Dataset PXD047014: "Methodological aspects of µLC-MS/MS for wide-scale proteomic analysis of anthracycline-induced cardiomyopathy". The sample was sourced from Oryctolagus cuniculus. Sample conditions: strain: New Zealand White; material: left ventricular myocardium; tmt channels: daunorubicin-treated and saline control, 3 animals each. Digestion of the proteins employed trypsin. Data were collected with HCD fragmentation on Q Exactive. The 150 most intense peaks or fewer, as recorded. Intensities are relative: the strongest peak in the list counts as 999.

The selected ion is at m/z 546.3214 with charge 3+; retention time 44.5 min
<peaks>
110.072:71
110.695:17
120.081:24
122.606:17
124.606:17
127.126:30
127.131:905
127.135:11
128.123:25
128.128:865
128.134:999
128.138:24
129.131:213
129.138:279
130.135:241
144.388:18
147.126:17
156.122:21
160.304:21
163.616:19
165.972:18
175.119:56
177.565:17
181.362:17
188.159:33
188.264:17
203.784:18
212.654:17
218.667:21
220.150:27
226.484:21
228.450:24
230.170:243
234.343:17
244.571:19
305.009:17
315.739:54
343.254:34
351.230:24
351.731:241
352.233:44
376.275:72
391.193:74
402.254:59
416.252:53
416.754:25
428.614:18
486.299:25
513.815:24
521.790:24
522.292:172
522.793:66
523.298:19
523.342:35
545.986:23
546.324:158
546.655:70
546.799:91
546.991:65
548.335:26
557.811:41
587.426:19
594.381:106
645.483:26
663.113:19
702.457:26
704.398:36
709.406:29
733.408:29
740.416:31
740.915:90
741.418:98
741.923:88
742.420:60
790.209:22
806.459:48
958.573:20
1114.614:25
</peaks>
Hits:
  [TMT6plex]-K[TMT6plex]DEPDAFK[TMT6plex] - confident, 99%
Modifications: a TMT 6/10/11-plex tag on the N-terminus, a TMT 6/10/11-plex tag on K1 and a TMT 6/10/11-plex tag on K8
Theoretical neutral mass: 1635.9441 Da
Precursor mass error: -1.0 ppm
Share of listed intensity explained: 77%
Species: Oryctolagus cuniculus
Stretches of unproven order: none
Annotated peaks:
376.275	y1 +K[TMT6plex]
523.342	y2 +F
594.381	y3 +A
709.406	y4 +D
806.459	y5 +P
587.426	b1 +[TMT6plex]-K[TMT6plex]
702.457	b2 +D
351.731	b2++
416.252	b3++ +E
522.292	b5++ +PD
1114.614	b6 +A
557.811	b6++
546.324	parent+++
120.081	immonium F
230.170	tag ion
127.126	reporter
127.131	reporter
127.135	reporter
128.123	reporter
128.128	reporter
128.134	reporter
128.138	reporter
129.131	reporter
129.138	reporter
130.135	reporter
352.233	b2++ iso1
416.754	b3++ iso1
522.793	b5++ iso1
523.298	b5++ iso2
546.655	parent+++ iso1
546.991	parent+++ iso2